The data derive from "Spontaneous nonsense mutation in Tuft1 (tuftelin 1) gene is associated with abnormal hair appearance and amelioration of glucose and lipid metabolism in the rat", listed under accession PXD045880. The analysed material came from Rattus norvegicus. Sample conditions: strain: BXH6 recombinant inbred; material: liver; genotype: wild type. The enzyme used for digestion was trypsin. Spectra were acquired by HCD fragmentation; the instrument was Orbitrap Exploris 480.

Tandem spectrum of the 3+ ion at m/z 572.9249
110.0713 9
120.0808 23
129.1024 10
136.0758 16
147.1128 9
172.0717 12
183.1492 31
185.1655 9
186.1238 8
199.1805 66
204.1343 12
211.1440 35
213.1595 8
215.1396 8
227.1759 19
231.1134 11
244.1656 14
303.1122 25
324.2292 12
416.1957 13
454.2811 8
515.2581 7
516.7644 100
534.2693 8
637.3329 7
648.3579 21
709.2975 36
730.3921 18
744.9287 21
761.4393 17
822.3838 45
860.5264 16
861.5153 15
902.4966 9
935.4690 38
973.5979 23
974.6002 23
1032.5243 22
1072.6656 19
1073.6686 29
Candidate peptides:
- (pyro)-QFSYTHIC(mmts)AGASAFGK (60%)
Fragment assignments: y1+ (147.1128) | y2+ (204.1343) | y7+ (637.3329) | y1-H2O+ (129.1024) | y2-H2O+ (186.1238) | a2+ (231.1134) | immonium H (110.0713) | immonium F (120.0808) | immonium Y (136.0758)
Probably mixed in: LLGNMIVIVLGHHLGK, 3+, precursor 572.01. Ions: b2+ (227.1759) | y6+ (648.3579) | y7+ (761.4393) | y9+ (973.5979) | y10+ (1072.6656)